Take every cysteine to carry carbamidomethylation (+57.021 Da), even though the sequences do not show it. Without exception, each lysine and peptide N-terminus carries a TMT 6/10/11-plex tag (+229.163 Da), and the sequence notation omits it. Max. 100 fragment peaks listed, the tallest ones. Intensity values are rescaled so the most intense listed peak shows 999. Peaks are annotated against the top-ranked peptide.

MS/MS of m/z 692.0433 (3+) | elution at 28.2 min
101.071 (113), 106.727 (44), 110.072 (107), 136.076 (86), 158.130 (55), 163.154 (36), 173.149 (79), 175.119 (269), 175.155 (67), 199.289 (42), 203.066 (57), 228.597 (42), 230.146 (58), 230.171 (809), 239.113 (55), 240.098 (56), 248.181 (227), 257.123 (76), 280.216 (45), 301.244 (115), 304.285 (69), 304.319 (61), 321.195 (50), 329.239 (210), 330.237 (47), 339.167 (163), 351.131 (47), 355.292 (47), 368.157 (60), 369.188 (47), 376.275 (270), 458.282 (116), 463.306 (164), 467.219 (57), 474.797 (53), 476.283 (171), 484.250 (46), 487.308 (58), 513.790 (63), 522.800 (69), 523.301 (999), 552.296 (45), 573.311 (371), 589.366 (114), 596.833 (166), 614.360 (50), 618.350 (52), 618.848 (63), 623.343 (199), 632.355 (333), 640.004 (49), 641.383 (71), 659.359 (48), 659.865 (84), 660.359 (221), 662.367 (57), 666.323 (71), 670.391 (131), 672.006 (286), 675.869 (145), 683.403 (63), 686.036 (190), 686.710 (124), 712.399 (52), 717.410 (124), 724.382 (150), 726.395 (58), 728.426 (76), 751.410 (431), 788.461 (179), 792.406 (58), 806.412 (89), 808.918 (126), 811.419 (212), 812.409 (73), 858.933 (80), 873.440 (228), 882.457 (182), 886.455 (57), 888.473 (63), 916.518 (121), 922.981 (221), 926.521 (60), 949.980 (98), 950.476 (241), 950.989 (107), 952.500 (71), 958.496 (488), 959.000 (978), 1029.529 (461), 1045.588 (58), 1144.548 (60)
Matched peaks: {"523.301": "b5++", "230.171": "tag ion", "1029.529": "y7", "751.410": "y9++", "573.311": "b3", "632.355": "b7++", "376.275": "y1", "873.440": "y11++", "811.419": "y5", "329.239": "b1", "623.343": "y3", "686.036": "prec-H2O+++", "882.457": "y6", "596.833": "b6++", "463.306": "y2", "724.382": "y4", "675.869": "b8++", "808.918": "y10++", "458.282": "b2", "301.244": "a1", "806.412": "b10++", "1144.548": "y8", "726.395": "b9++", "1045.588": "b5"}
Interpretation: VEDKDFASTCSK
P(correct): 99%
Chemical formula: C81[13C]12H151N18[15N]3O29S | Monoisotopic mass: 2073.1021 Da | Mass error: +2.9 ppm | Intensity explained: 46% | Neutral mass: 2073.108 Da

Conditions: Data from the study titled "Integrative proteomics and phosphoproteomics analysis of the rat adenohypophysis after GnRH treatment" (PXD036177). The sample under study is from Rattus norvegicus. Recorded for this sample: material: adenohypophysis; multiplexed conditions: negative control and GnRH (gonadorelin) treated. The protein sample was treated with trypsin for digestion. The instrument was Q Exactive HF, and the fragmentation method was HCD.